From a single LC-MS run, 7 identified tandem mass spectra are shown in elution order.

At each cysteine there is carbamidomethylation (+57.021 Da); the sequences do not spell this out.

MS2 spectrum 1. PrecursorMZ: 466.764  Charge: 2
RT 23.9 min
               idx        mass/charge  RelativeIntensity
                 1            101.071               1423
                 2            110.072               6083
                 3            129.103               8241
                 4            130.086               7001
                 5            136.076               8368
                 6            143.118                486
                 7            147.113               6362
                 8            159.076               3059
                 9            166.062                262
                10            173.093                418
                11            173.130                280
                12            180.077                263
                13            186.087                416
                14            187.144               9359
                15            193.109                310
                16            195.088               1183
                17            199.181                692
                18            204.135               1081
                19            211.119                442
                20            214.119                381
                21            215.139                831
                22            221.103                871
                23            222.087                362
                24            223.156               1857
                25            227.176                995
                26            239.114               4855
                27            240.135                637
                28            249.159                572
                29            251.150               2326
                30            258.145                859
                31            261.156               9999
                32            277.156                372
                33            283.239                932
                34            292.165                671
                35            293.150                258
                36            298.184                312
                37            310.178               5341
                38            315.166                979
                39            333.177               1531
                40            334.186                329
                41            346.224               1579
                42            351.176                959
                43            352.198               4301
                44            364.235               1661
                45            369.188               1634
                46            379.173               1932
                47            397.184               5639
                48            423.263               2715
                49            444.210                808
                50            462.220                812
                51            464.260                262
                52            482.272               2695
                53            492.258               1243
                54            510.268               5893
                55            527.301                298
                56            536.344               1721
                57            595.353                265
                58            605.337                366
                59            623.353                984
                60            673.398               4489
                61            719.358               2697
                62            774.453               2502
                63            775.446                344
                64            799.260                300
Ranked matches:
  SATHIIYK | 99%
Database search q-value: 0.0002 | Precursor neutral mass: 931.513 Da
Peaks accounted for:
- 147.113: y1+
- 310.178: y2+
- 423.263: y3+
- 536.344: y4+
- 673.398: y5+
- 774.453: y6+
- 159.076: b2+
- 397.184: b4+
- 510.268: b5+
- 623.353: b6+
- 129.103: y1-H2O+
- 130.086: y1-NH3+
- 292.165: y2-H2O+
- 293.150: y2-NH3+
- 379.173: b4-H2O+
- 492.258: b5-H2O+
- 605.337: b6-H2O+
- 369.188: a4+
- 482.272: a5+
- 173.093: int AT
- 199.181: int II-CO
- 211.119: int TH-CO
- 221.103: int TH-H2O
- 223.156: int HI-CO
- 227.176: int II
- 239.114: int TH
- 249.159: int IY-CO
- 251.150: int HI
- 277.156: int IY
- 334.186: int THI-H2O
- 352.198: int THI
- 364.235: int HII
- 527.301: int HIIY
- 110.072: imm. H
- 136.076: imm. Y

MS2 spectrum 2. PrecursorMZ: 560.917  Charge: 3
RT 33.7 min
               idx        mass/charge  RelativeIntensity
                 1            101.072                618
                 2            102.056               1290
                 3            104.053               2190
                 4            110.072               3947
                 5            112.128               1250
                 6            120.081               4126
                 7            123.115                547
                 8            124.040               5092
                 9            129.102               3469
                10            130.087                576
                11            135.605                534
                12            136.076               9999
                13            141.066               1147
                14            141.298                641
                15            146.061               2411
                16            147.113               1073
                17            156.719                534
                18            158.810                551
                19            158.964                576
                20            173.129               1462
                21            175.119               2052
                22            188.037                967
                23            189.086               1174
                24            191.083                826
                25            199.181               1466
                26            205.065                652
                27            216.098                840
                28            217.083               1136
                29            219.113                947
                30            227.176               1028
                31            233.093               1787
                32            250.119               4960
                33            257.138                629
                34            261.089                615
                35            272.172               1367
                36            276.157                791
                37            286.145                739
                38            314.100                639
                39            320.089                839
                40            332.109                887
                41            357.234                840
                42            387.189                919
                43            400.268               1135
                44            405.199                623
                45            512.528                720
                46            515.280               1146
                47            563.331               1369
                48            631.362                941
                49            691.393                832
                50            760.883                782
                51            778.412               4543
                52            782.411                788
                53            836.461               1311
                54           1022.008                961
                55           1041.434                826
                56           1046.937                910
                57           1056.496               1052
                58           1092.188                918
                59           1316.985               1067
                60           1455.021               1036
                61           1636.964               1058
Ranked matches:
  NYMSEDYSQYKPR | 99%
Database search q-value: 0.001 | Precursor neutral mass: 1679.729 Da
Peaks accounted for:
- 175.119: y1+
- 272.172: y2+
- 400.268: y3+
- 563.331: y4+
- 691.393: y5+
- 261.089: b2-NH3+
- 250.119: a2+
- 314.100: int SED-H2O
- 332.109: int SED
- 101.072: imm. Q
- 102.056: imm. E
- 104.053: imm. M
- 136.076: imm. Y

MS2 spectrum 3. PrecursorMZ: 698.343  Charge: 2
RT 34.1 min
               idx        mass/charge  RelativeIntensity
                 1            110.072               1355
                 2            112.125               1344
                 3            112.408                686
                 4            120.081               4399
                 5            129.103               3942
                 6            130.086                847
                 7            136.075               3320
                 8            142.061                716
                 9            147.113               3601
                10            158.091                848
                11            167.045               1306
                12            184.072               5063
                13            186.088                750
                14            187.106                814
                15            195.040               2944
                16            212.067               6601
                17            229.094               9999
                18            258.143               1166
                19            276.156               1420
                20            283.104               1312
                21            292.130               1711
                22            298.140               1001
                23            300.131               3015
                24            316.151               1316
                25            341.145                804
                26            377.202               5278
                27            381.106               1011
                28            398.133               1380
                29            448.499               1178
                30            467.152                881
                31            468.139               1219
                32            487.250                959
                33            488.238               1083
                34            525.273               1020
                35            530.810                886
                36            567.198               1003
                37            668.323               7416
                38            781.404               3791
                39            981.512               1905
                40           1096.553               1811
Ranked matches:
  NNADSLIYQTEK | 99%
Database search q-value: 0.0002 | Precursor neutral mass: 1394.671 Da
Peaks accounted for:
- 147.113: y1+
- 276.156: y2+
- 377.202: y3+
- 668.323: y5+
- 781.404: y6+
- 981.512: y8+
- 1096.553: y9+
- 229.094: b2+
- 300.131: b3+
- 129.103: y1-H2O+
- 130.086: y1-NH3+
- 258.143: y2-H2O+
- 487.250: y4-H2O+
- 488.238: y4-NH3+
- 212.067: b2-NH3+
- 283.104: b3-NH3+
- 398.133: b4-NH3+
- 158.091: int NA-CO
- 186.088: int NA
- 292.130: int YQ
- 298.140: int DSL-H2O
- 316.151: int DSL
- 136.075: imm. Y

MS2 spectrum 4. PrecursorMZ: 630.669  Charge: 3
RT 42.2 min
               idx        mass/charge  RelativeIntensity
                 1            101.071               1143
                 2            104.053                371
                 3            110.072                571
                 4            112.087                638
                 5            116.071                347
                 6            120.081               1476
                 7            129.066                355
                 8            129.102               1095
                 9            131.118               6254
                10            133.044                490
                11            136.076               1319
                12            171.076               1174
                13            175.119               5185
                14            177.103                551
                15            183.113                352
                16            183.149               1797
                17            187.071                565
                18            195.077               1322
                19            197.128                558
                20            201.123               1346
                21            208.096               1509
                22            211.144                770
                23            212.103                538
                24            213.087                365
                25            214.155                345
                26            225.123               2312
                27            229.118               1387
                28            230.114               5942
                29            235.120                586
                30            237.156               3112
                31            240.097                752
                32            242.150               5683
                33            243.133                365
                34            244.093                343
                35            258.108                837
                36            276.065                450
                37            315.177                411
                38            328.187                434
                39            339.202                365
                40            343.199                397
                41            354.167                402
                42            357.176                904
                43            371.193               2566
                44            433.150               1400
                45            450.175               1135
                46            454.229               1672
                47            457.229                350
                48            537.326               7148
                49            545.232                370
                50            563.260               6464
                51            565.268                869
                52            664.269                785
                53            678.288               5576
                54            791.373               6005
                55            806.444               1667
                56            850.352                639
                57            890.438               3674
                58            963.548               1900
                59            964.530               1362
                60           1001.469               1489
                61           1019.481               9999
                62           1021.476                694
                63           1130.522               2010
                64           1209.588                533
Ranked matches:
  TQIPLQDMPTLDPHKR | 90%
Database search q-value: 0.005 | Precursor neutral mass: 1888.985 Da
Peaks accounted for:
- 175.119: y1+
- 537.326: y4+
- 230.114: b2+
- 343.199: b3+
- 212.103: b2-H2O+
- 213.087: b2-NH3+
- 339.202: int QIP
- 357.176: int LQD
- 454.229: int PLQD
- 101.071: imm. Q
- 104.053: imm. M
- 110.072: imm. H
- 112.087: imm. R-NH3
Likely co-fragmented peptide: LQEVIDICDR (2+), giving b2+ 242.150, b3+ 371.193, y3+ 450.175, y4+ 563.260, y5+ 678.288, y6+ 791.373, y7+ 890.438, y8+ 1019.481

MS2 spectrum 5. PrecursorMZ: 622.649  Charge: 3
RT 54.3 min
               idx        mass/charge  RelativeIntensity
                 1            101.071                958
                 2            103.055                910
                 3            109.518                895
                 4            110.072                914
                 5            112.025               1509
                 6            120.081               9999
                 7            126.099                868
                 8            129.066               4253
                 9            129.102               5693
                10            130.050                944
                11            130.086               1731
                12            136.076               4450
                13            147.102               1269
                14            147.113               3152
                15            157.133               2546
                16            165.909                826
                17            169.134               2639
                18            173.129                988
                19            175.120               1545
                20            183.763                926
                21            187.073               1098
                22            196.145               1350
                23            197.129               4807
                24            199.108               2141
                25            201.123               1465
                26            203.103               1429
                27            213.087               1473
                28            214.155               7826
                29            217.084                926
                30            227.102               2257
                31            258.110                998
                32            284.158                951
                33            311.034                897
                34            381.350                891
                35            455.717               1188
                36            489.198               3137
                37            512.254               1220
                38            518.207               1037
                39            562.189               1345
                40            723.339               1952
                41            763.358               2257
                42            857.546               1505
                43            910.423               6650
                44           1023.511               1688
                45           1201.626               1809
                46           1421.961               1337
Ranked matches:
  QIPEFDLIFGGHEHAR | 90%
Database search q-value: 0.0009 | Precursor neutral mass: 1864.925 Da
Peaks accounted for:
- 175.120: y1+
- 512.254: y4+
- 763.358: y7+
- 910.423: y8+
- 455.717: y8++
- 1023.511: y9+
- 101.071: a1+
- 214.155: a2+
- 489.198: int PEFD
- 110.072: imm. H
- 120.081: imm. F

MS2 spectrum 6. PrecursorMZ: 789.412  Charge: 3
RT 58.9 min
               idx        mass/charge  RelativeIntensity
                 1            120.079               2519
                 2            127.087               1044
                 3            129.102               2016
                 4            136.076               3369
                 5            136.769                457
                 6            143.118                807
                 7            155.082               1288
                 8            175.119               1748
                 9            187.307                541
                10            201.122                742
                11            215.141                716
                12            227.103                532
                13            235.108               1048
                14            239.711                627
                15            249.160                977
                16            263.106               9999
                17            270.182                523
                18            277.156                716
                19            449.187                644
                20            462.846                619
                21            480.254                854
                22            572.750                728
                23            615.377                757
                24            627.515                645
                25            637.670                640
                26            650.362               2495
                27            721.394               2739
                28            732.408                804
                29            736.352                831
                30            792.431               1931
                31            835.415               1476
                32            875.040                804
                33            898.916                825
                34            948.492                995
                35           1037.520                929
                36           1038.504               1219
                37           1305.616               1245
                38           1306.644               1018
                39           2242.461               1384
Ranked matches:
  SEKYDLVIIGGGPGGMAAGIYAAR | 90%
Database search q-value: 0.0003 | Precursor neutral mass: 2365.214 Da
Peaks accounted for:
- 175.119: y1+
- 480.254: y4+
- 650.362: y6+
- 721.394: y7+
- 792.431: y8+
- 1037.520: y11+
- 1305.616: y15+
- 736.352: b6+
- 835.415: b7+
- 948.492: b8+
- 136.076: imm. Y

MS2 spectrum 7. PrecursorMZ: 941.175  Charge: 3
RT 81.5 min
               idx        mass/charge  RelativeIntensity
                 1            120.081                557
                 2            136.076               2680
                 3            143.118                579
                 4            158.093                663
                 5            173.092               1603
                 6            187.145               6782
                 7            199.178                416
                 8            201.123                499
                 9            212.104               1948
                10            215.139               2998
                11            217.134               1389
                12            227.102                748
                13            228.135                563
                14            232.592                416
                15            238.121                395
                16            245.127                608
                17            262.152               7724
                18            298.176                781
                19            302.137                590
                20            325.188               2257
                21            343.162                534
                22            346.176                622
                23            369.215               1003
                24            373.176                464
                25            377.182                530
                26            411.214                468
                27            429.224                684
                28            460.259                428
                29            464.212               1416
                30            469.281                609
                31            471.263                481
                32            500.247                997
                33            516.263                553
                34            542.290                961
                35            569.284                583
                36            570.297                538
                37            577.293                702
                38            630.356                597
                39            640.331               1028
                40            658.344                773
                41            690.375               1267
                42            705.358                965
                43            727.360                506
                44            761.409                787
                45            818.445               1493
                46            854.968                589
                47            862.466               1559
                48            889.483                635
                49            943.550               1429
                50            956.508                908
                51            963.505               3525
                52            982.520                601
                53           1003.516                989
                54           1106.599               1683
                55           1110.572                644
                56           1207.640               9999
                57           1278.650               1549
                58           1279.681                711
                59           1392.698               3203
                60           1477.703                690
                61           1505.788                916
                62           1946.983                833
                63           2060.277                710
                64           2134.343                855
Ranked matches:
  LPM[Oxidation]IAYLANLDQVASVYPEIASSIVK | 90%
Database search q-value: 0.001 | Precursor neutral mass: 2820.503 Da
Peaks accounted for:
- 943.550: y9+
- 1106.599: y10+
- 471.263: b4+
- 542.290: b5+
- 705.358: b6+
- 818.445: b7+
- 889.483: b8+
- 1003.516: b9+
- 215.139: y4-NH3++
- 136.076: imm. Y
Likely co-fragmented peptide: TITAEAAPNLYGLLNAPFTTALLSDSR (3+), giving y2+ 262.152, b5+ 516.263, y5+ 577.293, y6+ 690.375, y7+ 761.409, y9+ 963.505, b10+ 982.520, y10+ 1110.572, y13+ 1392.698, y14+ 1505.788

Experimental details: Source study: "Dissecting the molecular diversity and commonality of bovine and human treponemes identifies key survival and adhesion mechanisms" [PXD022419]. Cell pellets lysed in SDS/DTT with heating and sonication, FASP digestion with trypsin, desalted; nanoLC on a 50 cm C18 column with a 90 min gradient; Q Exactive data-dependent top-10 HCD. Sample conditions: organism: Treponema pedis; material: cell pellet. Protein cleavage by trypsin. Acquisition instrument: Q Exactive.